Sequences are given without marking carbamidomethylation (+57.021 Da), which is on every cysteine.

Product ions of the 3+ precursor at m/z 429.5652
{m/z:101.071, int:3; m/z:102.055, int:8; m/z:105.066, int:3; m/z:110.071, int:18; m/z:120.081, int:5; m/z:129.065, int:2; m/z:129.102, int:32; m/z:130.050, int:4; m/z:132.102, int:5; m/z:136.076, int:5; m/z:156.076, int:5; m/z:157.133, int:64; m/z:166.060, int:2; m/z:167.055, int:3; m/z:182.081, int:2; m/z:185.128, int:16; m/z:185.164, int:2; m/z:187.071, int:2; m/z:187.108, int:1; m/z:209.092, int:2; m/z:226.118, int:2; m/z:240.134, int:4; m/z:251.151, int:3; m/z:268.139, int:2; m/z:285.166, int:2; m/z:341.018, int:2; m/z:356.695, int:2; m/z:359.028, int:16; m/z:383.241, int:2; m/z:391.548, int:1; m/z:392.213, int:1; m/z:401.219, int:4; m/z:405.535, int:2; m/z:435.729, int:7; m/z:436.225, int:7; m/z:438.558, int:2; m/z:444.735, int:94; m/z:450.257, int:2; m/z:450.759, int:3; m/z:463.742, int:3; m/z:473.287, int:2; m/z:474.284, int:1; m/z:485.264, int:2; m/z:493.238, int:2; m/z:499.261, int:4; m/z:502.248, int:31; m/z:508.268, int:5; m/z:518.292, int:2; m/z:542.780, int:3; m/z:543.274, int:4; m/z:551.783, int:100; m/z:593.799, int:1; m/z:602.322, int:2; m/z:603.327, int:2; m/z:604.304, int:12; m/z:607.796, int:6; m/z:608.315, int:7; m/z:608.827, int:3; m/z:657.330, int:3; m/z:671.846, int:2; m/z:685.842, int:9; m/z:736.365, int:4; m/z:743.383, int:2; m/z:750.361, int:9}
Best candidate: AIVDQRPSSRAS
Confidence: 90%
Modified residues: none; Chemical formula: C52H91N19O19; Bonds covered: 4 of 11; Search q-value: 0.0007; Observed mass: 1285.674 Da; Cleavage: one end was not made by the enzyme
Peak assignments:
101.07 imm(Q)
157.13 a_2
185.13 b_2
285.17 internal-QR
435.73 y_8-H2O 2+
436.23 y_8-NH3 2+
444.74 y_8 2+
493.24 y_9-H2O 2+
499.26 internal-VDQR
502.25 y_9 2+
542.78 y_10-H2O 2+
543.27 y_10-NH3 2+
551.78 y_10 2+
604.30 y_6
743.38 y_7-NH3

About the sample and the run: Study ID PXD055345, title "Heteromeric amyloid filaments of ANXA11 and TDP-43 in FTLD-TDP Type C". Organism of origin: Homo sapiens. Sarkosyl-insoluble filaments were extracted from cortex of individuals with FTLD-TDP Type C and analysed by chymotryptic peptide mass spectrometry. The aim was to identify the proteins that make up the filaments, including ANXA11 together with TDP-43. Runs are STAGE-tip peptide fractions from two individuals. Conditions of this sample: material: prefrontal cortex, sarkosyl-insoluble filament extract; clinical group: FTLD-TDP type C; extract: sarkosyl-insoluble, chymotrypsin digest; fraction: 1. The digest was prepared with chymotrypsin. Run on Q Exactive Plus, fragmented with HCD.